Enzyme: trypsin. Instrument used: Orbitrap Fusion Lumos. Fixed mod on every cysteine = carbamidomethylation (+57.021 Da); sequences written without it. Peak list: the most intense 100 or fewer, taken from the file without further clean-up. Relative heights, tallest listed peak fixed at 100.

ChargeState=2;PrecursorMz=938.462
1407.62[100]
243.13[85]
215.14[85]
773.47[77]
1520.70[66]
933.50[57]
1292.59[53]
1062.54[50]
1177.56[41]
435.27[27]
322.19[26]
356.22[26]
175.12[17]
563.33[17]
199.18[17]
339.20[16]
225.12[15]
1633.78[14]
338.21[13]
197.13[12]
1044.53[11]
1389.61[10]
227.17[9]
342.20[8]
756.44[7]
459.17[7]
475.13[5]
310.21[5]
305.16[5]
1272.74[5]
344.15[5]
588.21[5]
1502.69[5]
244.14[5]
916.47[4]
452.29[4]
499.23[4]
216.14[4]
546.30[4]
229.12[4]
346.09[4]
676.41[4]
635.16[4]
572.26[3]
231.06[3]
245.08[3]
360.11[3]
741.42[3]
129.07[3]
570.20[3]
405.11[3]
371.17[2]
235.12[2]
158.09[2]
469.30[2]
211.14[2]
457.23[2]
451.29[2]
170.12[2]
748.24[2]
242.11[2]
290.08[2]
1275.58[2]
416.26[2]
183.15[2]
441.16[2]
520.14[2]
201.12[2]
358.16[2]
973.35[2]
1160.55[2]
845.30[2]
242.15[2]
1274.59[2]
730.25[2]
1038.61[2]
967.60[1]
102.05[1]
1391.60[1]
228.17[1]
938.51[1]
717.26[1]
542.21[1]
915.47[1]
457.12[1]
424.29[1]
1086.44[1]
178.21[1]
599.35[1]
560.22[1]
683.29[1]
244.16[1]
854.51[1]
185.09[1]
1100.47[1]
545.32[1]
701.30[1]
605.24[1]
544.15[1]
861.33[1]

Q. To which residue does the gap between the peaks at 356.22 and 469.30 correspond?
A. The spacing comes out at 113.08. That corresponds to leucine or isoleucine (L/I), residue mass 113.08.

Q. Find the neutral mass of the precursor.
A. Computed: 1874.909 Da. Method: (m/z − 1.00728) × 2.

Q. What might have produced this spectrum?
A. EIILDDDECPLQIFR (99%)

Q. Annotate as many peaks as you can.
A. a1 at 102.05; y1-NH3 at 158.09; y1 at 175.12; internal PL-CO at 183.15; internal II-CO at 199.18; internal LD-CO at 201.12; internal PL at 211.14; a2 at 215.14; a2 isotope at 216.14; b2-H2O at 225.12; internal II at 227.17; internal LD at 229.12; internal DD at 231.06; internal LQ at 242.15; b2 at 243.13; b2 isotope at 244.14; internal DE at 245.08; internal EC at 290.08; y2-NH3 at 305.16; y2 at 322.19; b3-H2O at 338.21; internal PLQ at 339.20; internal ILD at 342.20; internal LDD at 344.15; internal DDD at 346.09; b3 at 356.22; internal DDE at 360.11; internal CPL at 371.17; internal DEC at 405.11; y3 at 435.27; b4-H2O at 451.29; internal PLQI at 452.29; internal ILDD at 457.23; internal LDDD at 459.17; b4 at 469.30; internal DDDE at 475.13; internal CPLQ at 499.23; internal DDEC at 520.14; y4-H2O at 545.32; y4-NH3 at 546.30; y4 at 563.33; internal PLQIF at 599.35; y5 at 676.41; y6-NH3 at 756.44; y6 at 773.47; y7-NH3 at 916.47; y7 at 933.50; y8-H2O at 1044.53; y8 at 1062.54; y9 at 1177.56; y10-H2O at 1274.59; y10 at 1292.59; y11-H2O at 1389.61; y11 at 1407.62; y12-H2O at 1502.69; y12 at 1520.70; y13 at 1633.78

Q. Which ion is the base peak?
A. m/z 1407.62 corresponds to y11, i.e. the last 11 residues (DDDECPLQIFR), charge 1+.

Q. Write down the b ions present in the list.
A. b2, b3 and b4.

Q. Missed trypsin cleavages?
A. Missed sites: 0.